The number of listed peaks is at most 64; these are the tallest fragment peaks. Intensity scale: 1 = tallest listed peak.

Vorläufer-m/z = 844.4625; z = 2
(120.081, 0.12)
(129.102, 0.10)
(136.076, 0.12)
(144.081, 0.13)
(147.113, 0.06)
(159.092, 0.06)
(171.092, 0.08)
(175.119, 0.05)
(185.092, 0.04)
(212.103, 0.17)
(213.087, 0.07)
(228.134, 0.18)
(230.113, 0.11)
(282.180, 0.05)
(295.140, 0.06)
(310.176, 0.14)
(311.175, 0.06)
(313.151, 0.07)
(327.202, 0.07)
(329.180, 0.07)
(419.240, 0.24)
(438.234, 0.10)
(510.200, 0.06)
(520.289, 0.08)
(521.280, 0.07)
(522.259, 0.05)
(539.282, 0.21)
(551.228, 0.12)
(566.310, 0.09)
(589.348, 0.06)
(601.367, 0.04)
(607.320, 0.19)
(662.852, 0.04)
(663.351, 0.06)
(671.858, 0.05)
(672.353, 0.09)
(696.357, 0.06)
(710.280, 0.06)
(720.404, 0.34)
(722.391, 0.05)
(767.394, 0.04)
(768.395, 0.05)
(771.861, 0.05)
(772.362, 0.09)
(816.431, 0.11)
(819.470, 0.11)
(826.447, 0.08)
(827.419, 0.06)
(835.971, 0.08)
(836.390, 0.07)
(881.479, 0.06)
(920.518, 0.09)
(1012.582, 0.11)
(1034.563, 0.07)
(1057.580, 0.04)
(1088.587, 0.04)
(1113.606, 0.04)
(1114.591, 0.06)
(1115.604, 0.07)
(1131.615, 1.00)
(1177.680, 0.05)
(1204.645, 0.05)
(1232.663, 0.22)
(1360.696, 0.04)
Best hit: QVVQTPNTVLSTPFR as its M+1 isotope - very likely, 90%
Mods: none
Formula: C75H123N21O23
Backbone bonds with an ion: 12 of 14
Protein match: Cell division cycle 5-like protein (CDC5L, Q99459)
Protein's organism: Homo sapiens
Assignments:
- y10, 1131.615
- y6, 720.404
- y3, 419.240
- y11, 1232.663
- b5-NH3, 539.282
- y5, 607.320
- b2, 228.134
- PN internal, 212.103
- b3-NH3, 310.176
- immonium F, 120.081
- y7, 819.470
- QT internal, 230.113
- b4-NH3, 438.234
- y8, 920.518
- y10^2, 566.310
- y12-NH3^2, 672.353
- y4, 520.289
- VQT internal, 329.180
- b3, 327.202
- y10-NH3+i, 1115.604
- TPN internal, 313.151
- y9, 1034.563
- TPN-H2O internal, 295.140
- y10-NH3, 1114.591
- y12-H2O^2, 671.858
- y1, 175.119
- y10-H2O, 1113.606

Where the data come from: Derived from Homo sapiens. Experimental condition: run type: fraction series; strain: MHCC97H; material: cells; health: hepatocellular carcinoma; method: Q Exactive, data-dependent LC-MS/MS; fraction: fraction 13. Note that fragmentation was by HCD.